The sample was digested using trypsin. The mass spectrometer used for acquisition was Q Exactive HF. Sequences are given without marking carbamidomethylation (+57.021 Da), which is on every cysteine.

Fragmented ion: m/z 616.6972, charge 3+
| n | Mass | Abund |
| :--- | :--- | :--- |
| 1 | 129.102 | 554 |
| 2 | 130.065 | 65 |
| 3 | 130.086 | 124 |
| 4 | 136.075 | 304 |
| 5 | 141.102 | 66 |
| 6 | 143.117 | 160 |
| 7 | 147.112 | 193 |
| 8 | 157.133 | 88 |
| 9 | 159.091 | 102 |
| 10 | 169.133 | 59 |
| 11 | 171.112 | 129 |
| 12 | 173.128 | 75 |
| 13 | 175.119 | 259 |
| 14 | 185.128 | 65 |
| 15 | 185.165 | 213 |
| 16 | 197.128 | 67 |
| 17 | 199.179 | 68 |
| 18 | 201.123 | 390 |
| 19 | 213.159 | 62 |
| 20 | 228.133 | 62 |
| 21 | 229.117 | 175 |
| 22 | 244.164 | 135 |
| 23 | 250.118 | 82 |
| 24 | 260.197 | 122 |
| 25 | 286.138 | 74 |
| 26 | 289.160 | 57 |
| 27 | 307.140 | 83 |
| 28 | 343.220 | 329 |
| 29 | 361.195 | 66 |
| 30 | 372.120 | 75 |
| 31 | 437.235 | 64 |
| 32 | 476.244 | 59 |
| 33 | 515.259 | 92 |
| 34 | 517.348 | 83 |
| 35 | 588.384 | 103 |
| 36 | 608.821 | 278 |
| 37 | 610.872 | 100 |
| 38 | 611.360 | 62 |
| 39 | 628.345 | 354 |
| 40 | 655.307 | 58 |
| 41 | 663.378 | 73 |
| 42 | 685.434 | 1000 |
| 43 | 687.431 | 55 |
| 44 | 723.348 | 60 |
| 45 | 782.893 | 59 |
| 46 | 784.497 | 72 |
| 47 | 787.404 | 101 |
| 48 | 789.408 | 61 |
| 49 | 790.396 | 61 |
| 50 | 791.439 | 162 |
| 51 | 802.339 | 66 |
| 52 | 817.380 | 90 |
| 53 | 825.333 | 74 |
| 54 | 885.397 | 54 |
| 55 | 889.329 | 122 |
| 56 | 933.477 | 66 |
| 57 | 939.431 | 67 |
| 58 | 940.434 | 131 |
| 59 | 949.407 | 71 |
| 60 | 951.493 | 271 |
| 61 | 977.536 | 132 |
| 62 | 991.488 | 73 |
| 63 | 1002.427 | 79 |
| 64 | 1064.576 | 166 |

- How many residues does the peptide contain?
  Residues: 16.

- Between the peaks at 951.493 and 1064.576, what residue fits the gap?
  The spacing of 113.083 matches leucine or isoleucine (L/I), whose residue mass is 113.084.

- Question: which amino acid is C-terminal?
  Arginine, i.e. R.

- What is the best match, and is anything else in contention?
  * TYLHLPPEIVPATLKR	0.99

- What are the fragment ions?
  y1	175.119
y4	517.348
y5	588.384
y6	685.434
y6++	343.220
y7	784.497
y11++	610.872
b4	515.259
b5	628.345
b8	951.493
b8++	476.244
b9	1064.576
b8-H2O	933.477
immonium Y	136.075

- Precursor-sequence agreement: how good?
  Theory gives m/z 616.6962; the error is then +1.5 ppm.